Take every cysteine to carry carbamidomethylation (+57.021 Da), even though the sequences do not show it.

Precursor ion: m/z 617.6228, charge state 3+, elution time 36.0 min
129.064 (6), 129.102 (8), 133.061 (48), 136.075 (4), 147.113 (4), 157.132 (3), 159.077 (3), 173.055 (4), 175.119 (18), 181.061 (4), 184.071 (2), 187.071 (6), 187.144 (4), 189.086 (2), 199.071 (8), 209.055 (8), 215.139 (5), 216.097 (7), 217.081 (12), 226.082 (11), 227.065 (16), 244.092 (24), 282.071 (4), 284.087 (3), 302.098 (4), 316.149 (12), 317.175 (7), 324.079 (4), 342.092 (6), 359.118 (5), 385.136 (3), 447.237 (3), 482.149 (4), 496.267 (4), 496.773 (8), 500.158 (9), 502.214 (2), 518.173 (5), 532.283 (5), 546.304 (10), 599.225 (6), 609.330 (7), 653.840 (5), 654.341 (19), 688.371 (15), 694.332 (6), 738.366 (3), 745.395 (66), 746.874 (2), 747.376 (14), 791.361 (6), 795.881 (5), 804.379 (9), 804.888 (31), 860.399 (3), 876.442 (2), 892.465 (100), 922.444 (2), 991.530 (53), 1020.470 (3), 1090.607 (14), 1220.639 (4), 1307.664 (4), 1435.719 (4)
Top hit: DQDGESEVVFGGVNKDR
Certainty: almost certain, 99%
Mods: none
Theoretical neutral mass: 1849.8442 Da
Error: +1.3 ppm
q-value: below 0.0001
Protein: Peptidase A1 domain-containing protein (SMACR_03712, A0A8S8ZYK3)
Residues: 228-244
Species: Sordaria macrospora
Cleavage: one end was not made by the enzyme
Labelled peaks:
129.064 6 ?
129.102 8 ?
133.061 48 ?
136.075 4 ?
147.113 4 ?
157.132 3 ?
159.077 3 int(GE-CO)
173.055 4 int(DG)
175.119 18 y1
181.061 4 ?
184.071 2 ?
187.071 6 int(GE)
187.144 4 ?
189.086 2 int(ES-CO)
199.071 8 int(ES-H2O)
209.055 8 ?
215.139 5 ?
216.097 7 a2
217.081 12 int(ES)
226.082 11 b2-H2O
227.065 16 b2-NH3
244.092 24 b2
282.071 4 ?
284.087 3 int(DGE-H2O)
302.098 4 int(DGE)
316.149 12 int(SEV)
317.175 7 ?
324.079 4 ?
342.092 6 b3-NH3
359.118 5 b3
385.136 3 ?
447.237 3 ?
482.149 4 ?
496.267 4 y9^2
496.773 8 ?
500.158 9 ?
502.214 2 ?
518.173 5 ?
532.283 5 y4
546.304 10 ?
599.225 6 ?
609.330 7 ?
653.840 5 y12^2
654.341 19 ?
688.371 15 y6
694.332 6 ?
738.366 3 y14-NH3^2
745.395 66 y7
746.874 2 y14^2
747.376 14 ?
791.361 6 ?
795.881 5 y15-NH3^2
804.379 9 y15^2
804.888 31 ?
860.399 3 ?
876.442 2 ?
892.465 100 y8
922.444 2 ?
991.530 53 y9
1020.470 3 ?
1090.607 14 y10
1220.639 4 ?
1307.664 4 ?
1435.719 4 y13

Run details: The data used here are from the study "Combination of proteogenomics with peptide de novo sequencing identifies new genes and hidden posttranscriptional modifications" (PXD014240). This sample is of Sordaria macrospora origin. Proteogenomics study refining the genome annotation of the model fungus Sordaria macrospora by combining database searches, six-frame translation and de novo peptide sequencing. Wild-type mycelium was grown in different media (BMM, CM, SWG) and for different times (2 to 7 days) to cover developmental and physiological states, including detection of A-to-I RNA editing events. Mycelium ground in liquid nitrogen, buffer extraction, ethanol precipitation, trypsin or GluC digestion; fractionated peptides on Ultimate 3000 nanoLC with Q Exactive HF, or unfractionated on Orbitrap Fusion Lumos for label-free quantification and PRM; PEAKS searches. Protein digestion was performed with trypsin.